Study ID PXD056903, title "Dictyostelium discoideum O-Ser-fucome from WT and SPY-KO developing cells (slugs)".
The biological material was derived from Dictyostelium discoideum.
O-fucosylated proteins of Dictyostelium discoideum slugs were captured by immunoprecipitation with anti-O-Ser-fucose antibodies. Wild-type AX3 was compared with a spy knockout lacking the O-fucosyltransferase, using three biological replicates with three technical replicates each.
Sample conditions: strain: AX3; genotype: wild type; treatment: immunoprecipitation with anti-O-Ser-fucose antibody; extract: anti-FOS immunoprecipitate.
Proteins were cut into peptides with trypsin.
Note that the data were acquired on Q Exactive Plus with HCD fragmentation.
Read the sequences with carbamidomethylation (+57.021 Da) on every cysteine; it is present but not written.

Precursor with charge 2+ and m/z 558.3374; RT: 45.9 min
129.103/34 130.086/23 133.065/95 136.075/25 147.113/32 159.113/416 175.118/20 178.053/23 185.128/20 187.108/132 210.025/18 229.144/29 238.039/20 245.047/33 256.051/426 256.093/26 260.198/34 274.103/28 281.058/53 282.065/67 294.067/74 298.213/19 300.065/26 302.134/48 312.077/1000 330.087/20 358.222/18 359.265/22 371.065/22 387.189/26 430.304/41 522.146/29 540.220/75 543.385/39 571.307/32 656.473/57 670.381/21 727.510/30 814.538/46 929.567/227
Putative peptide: SVDSAILAVLK
Estimated confidence: 99%
Theoretical neutral mass: 1114.6598 Da
Error: +0.4 ppm
Intensity explained: 37%
Protein: Large ribosomal subunit protein eL6 (rpl6, Q54D63)
Position in protein: 200-210
Taxon: Dictyostelium discoideum
Observed mass: 1114.660 Da
Order not shown by the fragments: S1-V2
Explained peaks: 129.103 -> y1-H2O, 130.086 -> y1-NH3, 147.113 -> y1, 159.113 -> a2, 187.108 -> b2, 256.093 -> internal DSA-H2O, 260.198 -> y2, 274.103 -> internal DSA, 298.213 -> internal AIL, 302.134 -> b3, 359.265 -> y3, 387.189 -> internal DSAI, 430.304 -> y4, 543.385 -> y5, 656.473 -> y6, 727.510 -> y7, 814.538 -> y8, 929.567 -> y9